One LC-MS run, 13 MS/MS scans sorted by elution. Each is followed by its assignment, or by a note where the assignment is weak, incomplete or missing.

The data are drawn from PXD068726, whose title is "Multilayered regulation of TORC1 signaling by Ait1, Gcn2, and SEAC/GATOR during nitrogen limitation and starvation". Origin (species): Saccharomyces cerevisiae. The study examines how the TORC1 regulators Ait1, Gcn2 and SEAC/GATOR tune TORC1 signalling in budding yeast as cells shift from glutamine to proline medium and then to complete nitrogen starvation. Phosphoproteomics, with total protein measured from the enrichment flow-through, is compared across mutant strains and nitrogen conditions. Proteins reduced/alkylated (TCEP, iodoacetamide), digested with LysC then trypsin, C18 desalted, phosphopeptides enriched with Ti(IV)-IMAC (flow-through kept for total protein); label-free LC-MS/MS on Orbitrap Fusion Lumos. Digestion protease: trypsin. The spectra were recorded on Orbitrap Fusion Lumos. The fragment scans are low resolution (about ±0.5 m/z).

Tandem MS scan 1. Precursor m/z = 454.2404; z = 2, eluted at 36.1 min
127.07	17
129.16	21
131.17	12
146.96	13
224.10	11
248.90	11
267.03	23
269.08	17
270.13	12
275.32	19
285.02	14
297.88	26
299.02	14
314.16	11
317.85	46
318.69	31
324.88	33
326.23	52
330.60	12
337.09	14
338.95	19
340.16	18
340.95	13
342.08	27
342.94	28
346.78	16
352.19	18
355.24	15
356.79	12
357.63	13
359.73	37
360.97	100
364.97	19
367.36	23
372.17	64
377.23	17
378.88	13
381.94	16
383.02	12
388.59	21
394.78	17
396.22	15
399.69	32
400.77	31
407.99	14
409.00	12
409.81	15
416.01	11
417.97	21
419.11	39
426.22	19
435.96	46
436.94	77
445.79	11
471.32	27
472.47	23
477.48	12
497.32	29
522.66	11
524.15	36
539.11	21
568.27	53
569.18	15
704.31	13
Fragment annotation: 146.96 -> y1, 275.32 -> y2, 471.32 -> y4, 568.27 -> y5, 436.94 -> b4, 326.23 -> y6-98^2+, 338.95 -> b4-98, 419.11 -> y7^2+ or b4-18, 569.18 -> y5 M+1
Peptide call: AST(+79.97)PPVKK
Posterior probability: 0.85
Competing matches: AS(+79.97)TPPVKK, probability 0.15

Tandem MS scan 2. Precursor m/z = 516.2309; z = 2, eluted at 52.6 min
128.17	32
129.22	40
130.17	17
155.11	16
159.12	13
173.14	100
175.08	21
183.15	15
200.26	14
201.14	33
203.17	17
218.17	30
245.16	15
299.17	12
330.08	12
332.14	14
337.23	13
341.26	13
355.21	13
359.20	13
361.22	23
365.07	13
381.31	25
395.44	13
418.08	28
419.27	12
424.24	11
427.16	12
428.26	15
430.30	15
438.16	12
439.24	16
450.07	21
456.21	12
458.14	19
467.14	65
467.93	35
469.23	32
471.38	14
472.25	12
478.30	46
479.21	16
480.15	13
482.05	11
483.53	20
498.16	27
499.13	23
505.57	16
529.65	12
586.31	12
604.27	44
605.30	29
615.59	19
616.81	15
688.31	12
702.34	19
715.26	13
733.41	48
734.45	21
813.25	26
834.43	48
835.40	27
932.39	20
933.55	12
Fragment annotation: 218.17 -> y2, 381.31 -> y3, 478.30 -> y4, 702.34 -> y6, 932.39 -> y8, 201.14 -> b2, 330.08 -> b3, 129.22 -> y1-18, 604.27 -> y6-98, 733.41 -> y7-98, 834.43 -> y8-98, 183.15 -> b2-18, 456.21 -> b5-98, 173.14 -> a2, 467.14 -> precursor-98^2+, 479.21 -> y4 M+1, 734.45 -> y7-98 M+1, 835.40 -> y8-98 M+1, 933.55 -> y8 M+1
Peptide call: VTEGS(+79.97)PYAK
Posterior probability: 0.99
Competing matches: none found

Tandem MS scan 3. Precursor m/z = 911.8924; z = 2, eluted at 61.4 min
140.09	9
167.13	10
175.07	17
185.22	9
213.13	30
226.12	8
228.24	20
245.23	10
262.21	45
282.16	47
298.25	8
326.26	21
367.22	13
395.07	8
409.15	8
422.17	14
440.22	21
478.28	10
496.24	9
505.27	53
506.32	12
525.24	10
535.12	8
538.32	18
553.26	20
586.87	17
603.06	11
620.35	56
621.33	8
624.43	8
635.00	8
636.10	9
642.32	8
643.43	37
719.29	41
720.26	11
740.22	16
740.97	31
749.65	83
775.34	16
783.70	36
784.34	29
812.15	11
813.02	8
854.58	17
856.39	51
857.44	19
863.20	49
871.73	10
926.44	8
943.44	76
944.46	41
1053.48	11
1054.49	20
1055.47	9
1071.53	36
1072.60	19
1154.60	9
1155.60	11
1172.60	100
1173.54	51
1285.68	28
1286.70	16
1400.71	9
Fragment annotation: 175.07 -> y1, 262.21 -> y2, 505.27 -> y4, 620.35 -> y5, 719.29 -> y6, 856.39 -> y7, 943.44 -> y8, 1071.53 -> y9, 1172.60 -> y10, 586.87 -> y10^2+, 1285.68 -> y11, 643.43 -> y11^2+, 1400.71 -> y12, 749.65 -> y13^2+, 326.26 -> b3, 538.32 -> b5, 245.23 -> y2-17, 926.44 -> y8-17, 1053.48 -> y9-18, 1054.49 -> y9-17, 1154.60 -> y10-18, 1155.60 -> y10-17, 228.24 -> b3-98, 440.22 -> b5-98, 553.26 -> b6-98, 298.25 -> a3, 863.20 -> precursor-98^2+, 506.32 -> y4 M+1, 621.33 -> y5 M+1, 720.26 -> y6 M+1, 857.44 -> y7 M+1, 944.46 -> y8 M+1, 1055.47 -> y9-17 M+1, 1072.60 -> y9 M+1, 1173.54 -> y10 M+1, 1286.70 -> y11 M+1
Peptide call: TGS(+79.97)PDITQSHVDNESR
Posterior probability: 0.98
Competing matches: none found

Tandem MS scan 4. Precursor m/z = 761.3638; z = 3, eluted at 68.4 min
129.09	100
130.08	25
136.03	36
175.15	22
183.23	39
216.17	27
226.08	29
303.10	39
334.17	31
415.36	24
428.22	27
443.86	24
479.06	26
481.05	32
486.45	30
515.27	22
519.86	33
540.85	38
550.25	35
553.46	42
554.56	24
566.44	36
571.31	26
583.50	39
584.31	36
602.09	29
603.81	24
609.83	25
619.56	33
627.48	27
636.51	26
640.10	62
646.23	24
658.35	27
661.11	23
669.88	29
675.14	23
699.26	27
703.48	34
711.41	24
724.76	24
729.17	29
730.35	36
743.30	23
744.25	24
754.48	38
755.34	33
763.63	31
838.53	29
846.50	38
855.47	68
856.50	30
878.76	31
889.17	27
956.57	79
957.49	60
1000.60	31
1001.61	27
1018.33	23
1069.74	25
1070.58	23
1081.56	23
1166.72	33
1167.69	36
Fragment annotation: 175.15 -> y1, 303.10 -> y2, 553.46 -> y4, 754.48 -> y6, 855.47 -> y7, 428.22 -> y7^2+, 956.57 -> y8, 479.06 -> y8^2+, 1069.74 -> y9, 1166.72 -> y10, 627.48 -> y11^2+, 703.48 -> b19^3+, 838.53 -> y7-17, 515.27 -> b5 or b9^2+, 729.17 -> precursor-98^3+, 136.03 -> imm. Y, 856.50 -> y7 M+1, 957.49 -> y8 M+1
Peptide call: QGSNKYS(+79.97)PSSPLTTNSIHQR
Posterior probability: 0.60
Competing matches: QGSNKYSPS(+79.97)SPLTTNSIHQR, probability 0.15; QGSNKYSPSS(+79.97)PLTTNSIHQR, probability 0.10; QGS(+79.97)NKYSPSSPLTTNSIHQR, probability 0.05

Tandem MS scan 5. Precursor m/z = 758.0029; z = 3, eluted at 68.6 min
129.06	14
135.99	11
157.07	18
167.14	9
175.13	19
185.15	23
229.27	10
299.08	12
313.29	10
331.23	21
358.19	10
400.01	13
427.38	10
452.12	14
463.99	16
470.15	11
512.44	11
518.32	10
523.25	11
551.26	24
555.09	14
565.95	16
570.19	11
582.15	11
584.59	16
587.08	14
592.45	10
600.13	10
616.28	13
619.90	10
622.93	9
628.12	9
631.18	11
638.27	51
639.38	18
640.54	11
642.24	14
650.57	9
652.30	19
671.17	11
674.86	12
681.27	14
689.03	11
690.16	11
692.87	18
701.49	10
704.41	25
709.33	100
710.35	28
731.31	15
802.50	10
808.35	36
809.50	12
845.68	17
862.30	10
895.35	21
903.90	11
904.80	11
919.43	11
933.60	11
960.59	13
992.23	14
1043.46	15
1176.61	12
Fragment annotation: 175.13 -> y1, 551.26 -> y5, 638.27 -> y6, 709.33 -> y7, 808.35 -> y8, 895.35 -> y9, 845.68 -> y16^2+, 992.23 -> y19^2+, 157.07 -> y1-18, 652.30 -> b7-98, 862.30 -> b9-98, 639.38 -> y6 M+1, 710.35 -> y7 M+1, 809.50 -> y8 M+1
Peptide call: SDSGVHS(+79.97)PITDNSSVASSTTSR
Posterior probability: 0.75
Competing matches: S(+79.97)DSGVHSPITDNSSVASSTTSR, probability 0.10; SDS(+79.97)GVHSPITDNSSVASSTTSR, probability 0.05

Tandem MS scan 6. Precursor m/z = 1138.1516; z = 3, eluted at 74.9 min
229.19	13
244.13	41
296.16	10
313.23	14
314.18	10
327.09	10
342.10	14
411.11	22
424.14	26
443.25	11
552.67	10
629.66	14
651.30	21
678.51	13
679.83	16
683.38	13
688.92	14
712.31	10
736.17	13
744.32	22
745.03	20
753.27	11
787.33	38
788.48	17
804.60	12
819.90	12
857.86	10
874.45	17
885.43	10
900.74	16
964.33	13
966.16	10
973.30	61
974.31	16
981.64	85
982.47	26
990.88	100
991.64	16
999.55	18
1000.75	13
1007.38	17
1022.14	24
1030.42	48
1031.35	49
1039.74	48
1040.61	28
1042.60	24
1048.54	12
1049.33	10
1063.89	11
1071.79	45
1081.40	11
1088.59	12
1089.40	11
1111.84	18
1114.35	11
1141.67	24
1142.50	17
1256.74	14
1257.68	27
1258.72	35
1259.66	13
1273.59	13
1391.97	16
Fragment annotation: 678.51 -> b5, 874.45 -> b7, 1042.60 -> b9, 651.30 -> b12^2+, 679.83 -> b13^2+, 744.32 -> b14^2+, 753.27 -> b21^3+, 229.19 -> a2
Peptide call: KQQHRPVPATSAGEPTDETEPES(+79.97)DT(+79.97)EVETS
Posterior probability: 0.15
Competing matches: KQQHRPVPATSAGEPTDETEPES(+79.97)DTEVET(+79.97)S, probability 0.10; KQQHRPVPATSAGEPTDET(+79.97)EPES(+79.97)DTEVETS, probability 0.10; KQQHRPVPATSAGEPTDET(+79.97)EPESDT(+79.97)EVETS, probability 0.10

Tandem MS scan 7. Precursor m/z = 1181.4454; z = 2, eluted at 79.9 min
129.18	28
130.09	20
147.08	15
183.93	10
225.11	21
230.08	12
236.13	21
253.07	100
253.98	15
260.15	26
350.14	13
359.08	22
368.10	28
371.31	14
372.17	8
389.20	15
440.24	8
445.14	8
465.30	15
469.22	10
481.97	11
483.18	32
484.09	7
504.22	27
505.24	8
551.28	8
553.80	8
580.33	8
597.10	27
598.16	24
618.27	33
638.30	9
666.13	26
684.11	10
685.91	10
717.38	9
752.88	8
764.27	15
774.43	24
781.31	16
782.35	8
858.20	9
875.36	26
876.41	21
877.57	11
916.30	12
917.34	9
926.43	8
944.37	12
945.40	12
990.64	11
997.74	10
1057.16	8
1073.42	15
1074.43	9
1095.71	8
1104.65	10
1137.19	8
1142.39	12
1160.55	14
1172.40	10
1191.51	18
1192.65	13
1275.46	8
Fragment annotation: 147.08 -> y1, 260.15 -> y2, 389.20 -> y3, 504.22 -> y4, 618.27 -> y5, 717.38 -> y6, 774.43 -> y7, 875.36 -> y8, 1191.51 -> y11, 253.07 -> b2, 368.10 -> b3, 483.18 -> b4, 597.10 -> b5, 764.27 -> b6, 350.14 -> b3-18, 666.13 -> b6-98, 781.31 -> b7-98, 944.37 -> b8-98, 1073.42 -> b9-98, 225.11 -> a2, 1172.40 -> precursor-18^2+, 484.09 -> b4 M+1, 505.24 -> y4 M+1, 782.35 -> b7-98 M+1, 1074.43 -> b9-98 M+1, 1192.65 -> y11 M+1
Peptide call: DHDDNS(+79.97)DYESNDTGVNDELK
Posterior probability: 0.90
Competing matches: DHDDNSDYES(+79.97)NDTGVNDELK, probability 0.10

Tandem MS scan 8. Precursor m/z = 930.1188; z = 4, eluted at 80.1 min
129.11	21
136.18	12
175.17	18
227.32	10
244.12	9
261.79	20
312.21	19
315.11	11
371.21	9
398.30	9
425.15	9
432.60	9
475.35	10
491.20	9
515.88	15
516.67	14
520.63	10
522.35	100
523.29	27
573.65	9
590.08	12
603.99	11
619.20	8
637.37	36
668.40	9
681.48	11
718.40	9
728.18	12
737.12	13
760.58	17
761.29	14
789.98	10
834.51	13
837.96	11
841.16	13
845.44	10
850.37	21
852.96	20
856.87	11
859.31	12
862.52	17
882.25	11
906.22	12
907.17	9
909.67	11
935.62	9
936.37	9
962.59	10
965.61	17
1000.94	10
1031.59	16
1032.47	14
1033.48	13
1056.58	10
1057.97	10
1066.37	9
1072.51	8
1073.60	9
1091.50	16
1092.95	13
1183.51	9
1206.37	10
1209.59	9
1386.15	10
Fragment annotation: 175.17 -> y1, 312.21 -> y2, 425.15 -> y3, 522.35 -> y4, 261.79 -> y4^2+, 637.37 -> y5, 965.61 -> y8, 1209.59 -> y10, 935.62 -> y17^2+, 1000.94 -> y18^2+, 859.31 -> b8, 718.40 -> y6-18, 761.29 -> b8-98, 315.11 -> b4-98 or b6^2+, 850.37 -> y7 or b16-18^2+, 523.29 -> y4 M+1
Peptide call: S(+79.97)GSTTDDDKGSDKEDVMGDGSNDDDEDNVDPLHR
Posterior probability: 0.20
Competing matches: SGS(+79.97)TTDDDKGSDKEDVMGDGSNDDDEDNVDPLHR, probability 0.20; SGSTTDDDKGS(+79.97)DKEDVMGDGSNDDDEDNVDPLHR, probability 0.20; SGSTT(+79.97)DDDKGSDKEDVMGDGSNDDDEDNVDPLHR, probability 0.15

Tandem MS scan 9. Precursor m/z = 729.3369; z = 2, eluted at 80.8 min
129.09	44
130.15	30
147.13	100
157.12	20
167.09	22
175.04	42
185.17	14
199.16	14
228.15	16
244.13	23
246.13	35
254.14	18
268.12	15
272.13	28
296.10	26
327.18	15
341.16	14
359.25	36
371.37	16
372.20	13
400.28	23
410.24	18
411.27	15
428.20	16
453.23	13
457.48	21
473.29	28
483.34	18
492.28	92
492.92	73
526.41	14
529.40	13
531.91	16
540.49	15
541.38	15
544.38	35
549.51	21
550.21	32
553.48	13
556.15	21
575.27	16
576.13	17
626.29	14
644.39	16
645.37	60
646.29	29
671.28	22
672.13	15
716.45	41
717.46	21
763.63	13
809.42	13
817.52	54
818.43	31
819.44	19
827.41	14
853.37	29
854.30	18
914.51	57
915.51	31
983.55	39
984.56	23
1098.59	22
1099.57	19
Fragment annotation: 147.13 -> y1, 246.13 -> y2, 359.25 -> y3, 473.29 -> y4, 544.38 -> y5, 645.37 -> y6, 716.45 -> y7, 817.52 -> y8, 914.51 -> y9, 541.38 -> y10^2+, 175.04 -> b2, 129.09 -> y1-18, 228.15 -> y2-18, 341.16 -> y3-18, 526.41 -> y5-18, 983.55 -> y10-98, 492.28 -> y10-98^2+, 1098.59 -> y11-98, 157.12 -> b2-18, 244.13 -> b3-18, 646.29 -> y6 M+1, 717.46 -> y7 M+1, 818.43 -> y8 M+1, 915.51 -> y9 M+1, 984.56 -> y10-98 M+1, 1099.57 -> y11-98 M+1
Peptide call: SSSDS(+79.97)PTATANLVK
Posterior probability: 0.90
Competing matches: SSS(+79.97)DSPTATANLVK, probability 0.05

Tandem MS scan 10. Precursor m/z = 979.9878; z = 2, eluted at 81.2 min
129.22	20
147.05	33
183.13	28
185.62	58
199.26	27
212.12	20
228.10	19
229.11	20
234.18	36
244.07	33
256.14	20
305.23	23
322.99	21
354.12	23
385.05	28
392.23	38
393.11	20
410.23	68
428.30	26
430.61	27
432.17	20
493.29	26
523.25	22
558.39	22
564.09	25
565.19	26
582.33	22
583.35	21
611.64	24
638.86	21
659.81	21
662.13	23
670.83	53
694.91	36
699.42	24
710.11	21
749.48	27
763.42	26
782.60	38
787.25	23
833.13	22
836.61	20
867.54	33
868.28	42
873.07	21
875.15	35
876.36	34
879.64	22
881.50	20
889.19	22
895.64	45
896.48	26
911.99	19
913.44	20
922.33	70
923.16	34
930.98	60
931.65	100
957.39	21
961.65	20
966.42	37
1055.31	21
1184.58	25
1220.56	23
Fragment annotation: 147.05 -> y1, 234.18 -> y2, 305.23 -> y3, 392.23 -> y4, 493.29 -> y5, 879.64 -> y9, 966.42 -> y10, 228.10 -> b2, 428.30 -> b4, 410.23 -> b4-18, 582.33 -> b6-98, 749.48 -> b7-18, 782.60 -> b8-98, 895.64 -> b9-98, 129.22 -> a1 or y1-18, 930.98 -> precursor-98^2+, 896.48 -> b9-98 M+1
Peptide call: RALST(+79.97)ASLISSNGQTSASK
Posterior probability: 0.45
Competing matches: RALS(+79.97)TASLISSNGQTSASK, probability 0.25; RALSTAS(+79.97)LISSNGQTSASK, probability 0.25

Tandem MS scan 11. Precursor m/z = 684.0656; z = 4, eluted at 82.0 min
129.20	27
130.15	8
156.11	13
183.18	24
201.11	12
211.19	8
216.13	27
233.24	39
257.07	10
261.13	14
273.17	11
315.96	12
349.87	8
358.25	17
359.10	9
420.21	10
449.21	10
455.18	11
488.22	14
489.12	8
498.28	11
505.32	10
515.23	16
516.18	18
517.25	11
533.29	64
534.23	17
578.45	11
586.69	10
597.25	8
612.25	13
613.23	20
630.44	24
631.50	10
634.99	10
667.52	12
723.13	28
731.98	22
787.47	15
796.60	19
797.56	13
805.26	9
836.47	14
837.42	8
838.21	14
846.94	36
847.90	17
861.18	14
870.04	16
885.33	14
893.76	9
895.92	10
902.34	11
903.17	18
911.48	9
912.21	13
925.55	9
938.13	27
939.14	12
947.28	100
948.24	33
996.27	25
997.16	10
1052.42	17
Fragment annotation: 449.21 -> y4, 578.45 -> y5, 895.92 -> y15^2+, 996.27 -> y17^2+, 261.13 -> b2, 533.29 -> b5, 630.44 -> b6, 885.33 -> b16^2+, 667.52 -> y12-98^2+, 731.98 -> y13-98^2+, 846.94 -> y15-98^2+, 947.28 -> y17-98^2+, 612.25 -> b6-18, 925.55 -> b9-18, 233.24 -> a2, 836.47 -> y7 or b16-98^2+, 534.23 -> b5 M+1, 631.50 -> b6 M+1
Peptide call: LFGTNPIAETEES(+79.97)GNEKEEESSKK
Posterior probability: 0.80
Competing matches: LFGTNPIAET(+79.97)EESGNEKEEESSKK, probability 0.05

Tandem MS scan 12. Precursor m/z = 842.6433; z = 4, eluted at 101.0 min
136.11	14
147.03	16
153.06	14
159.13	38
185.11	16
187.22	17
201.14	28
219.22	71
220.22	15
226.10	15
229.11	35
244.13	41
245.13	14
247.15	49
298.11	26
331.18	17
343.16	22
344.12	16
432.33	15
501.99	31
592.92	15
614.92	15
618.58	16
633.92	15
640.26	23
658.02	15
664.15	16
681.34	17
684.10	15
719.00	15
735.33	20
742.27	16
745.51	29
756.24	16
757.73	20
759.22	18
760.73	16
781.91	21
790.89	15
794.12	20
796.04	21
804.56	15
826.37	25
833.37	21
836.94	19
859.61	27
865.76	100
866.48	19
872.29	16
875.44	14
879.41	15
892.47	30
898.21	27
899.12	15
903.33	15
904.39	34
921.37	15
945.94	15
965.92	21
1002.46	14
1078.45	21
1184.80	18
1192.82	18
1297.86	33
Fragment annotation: 147.03 -> y1, 244.13 -> y2, 331.18 -> y3, 432.33 -> y4, 640.26 -> y6, 1002.46 -> y9, 501.99 -> y9^2+, 898.21 -> y23^3+, 247.15 -> b2, 226.10 -> y2-18, 965.92 -> y17-98^2+, 1192.82 -> y21-98^2+, 229.11 -> b2-18, 756.24 -> b7-17, 219.22 -> a2, 865.76 -> b15^2+ or y22^3+, 1297.86 -> y22^2+ or y23-98^2+
Peptide call: VFSPMNPINDSHFNENIELS(+79.97)PHQHATSPK
Posterior probability: 0.98
Competing matches: none found

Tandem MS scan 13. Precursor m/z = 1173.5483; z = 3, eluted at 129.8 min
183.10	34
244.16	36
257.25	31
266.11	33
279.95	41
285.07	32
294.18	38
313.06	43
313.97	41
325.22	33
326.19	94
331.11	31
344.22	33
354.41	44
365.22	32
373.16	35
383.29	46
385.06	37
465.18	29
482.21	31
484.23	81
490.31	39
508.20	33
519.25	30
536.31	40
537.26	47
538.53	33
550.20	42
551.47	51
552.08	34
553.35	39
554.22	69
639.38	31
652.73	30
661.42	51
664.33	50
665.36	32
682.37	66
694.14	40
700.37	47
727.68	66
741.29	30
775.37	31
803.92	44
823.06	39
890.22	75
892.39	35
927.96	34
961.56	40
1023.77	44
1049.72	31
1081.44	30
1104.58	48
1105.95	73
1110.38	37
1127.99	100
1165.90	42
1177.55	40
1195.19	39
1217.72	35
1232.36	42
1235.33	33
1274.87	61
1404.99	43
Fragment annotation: 490.31 -> y4, 661.42 -> y6, 775.37 -> y7, 890.22 -> y8, 1104.58 -> y10, 1217.72 -> y11, 257.25 -> b2, 700.37 -> b6
Peptide call: QQQDSIPDLIDLDDSTSTTNNITIDNGNNDNK
Posterior probability: 0.90
Competing matches: none found